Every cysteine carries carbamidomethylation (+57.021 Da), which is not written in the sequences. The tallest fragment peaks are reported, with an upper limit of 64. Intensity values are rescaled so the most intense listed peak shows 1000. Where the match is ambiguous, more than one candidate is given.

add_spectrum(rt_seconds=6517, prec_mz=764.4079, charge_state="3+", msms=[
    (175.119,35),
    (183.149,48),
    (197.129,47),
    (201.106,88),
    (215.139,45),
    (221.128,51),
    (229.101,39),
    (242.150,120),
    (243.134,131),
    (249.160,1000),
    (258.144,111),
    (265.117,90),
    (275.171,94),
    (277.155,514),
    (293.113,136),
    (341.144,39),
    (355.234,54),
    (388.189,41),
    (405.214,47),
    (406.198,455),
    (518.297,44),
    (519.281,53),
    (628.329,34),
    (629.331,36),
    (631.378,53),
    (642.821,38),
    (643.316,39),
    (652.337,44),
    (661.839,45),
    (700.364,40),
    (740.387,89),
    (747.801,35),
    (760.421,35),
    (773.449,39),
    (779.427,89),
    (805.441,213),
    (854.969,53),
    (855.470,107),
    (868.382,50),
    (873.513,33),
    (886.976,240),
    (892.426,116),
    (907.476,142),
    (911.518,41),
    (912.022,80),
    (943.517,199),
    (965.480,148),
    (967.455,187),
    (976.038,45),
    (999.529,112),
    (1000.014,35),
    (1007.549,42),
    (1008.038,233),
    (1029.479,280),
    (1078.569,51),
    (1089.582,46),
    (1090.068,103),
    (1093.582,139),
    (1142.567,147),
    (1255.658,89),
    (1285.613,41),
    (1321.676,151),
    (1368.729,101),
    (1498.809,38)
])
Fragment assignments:
| m/z | ion |
|---|---|
| 275.171 | y2 |
| 892.426 | y7 |
| 1029.479 | y8 |
| 1142.567 | y9 |
| 1255.658 | y10 |
| 628.329 | y10(2+) |
| 1368.729 | y11 |
| 805.441 | y13(2+) |
| 886.976 | y14(2+) |
| 943.517 | y15(2+) |
| 1008.038 | y16(2+) |
| 1089.582 | y17(2+) |
| 277.155 | b2 |
| 406.198 | b3 |
| 519.281 | b4 |
| 258.144 | y2-NH3 |
| 700.364 | y6-CH4SO |
| 965.480 | y8-CH4SO |
| 1078.569 | y9-CH4SO |
| 740.387 | y12-NH3(2+) |
| 854.969 | y14-CH4SO(2+) |
| 911.518 | y15-CH4SO(2+) |
| 976.038 | y16-CH4SO(2+) |
| 999.529 | y16-NH3(2+) |
| 388.189 | b3-H2O |
| 1000.014 | b16-H2O(2+) |
| 249.160 | a2 |
| 215.139 | EL-CO internal |
| 242.150 | LQ internal |
| 243.134 | EL internal |
| 265.117 | YE-CO internal |
| 293.113 | YE internal |
| 355.234 | LQL internal |
| 405.214 | YLQ internal |
| 518.297 | LYLQ internal |
| 855.470 | y14-CH4SO(2+) isotope |
| 912.022 | y15-CH4SO(2+) isotope |
ID: LYELYLQLLLHQDQM(ox)VQK (confident)
PTMs: oxidation on M15; Calculated monoisotopic mass: 2290.2031 Da; Precursor error: -0.6 ppm; Protein: Small subunit processome component 20 homolog (UTP20, O75691); Location: 937-954; Organism: Homo sapiens

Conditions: Organism(s): Homo sapiens. For digestion, trypsin was used. Fragmentation type: HCD.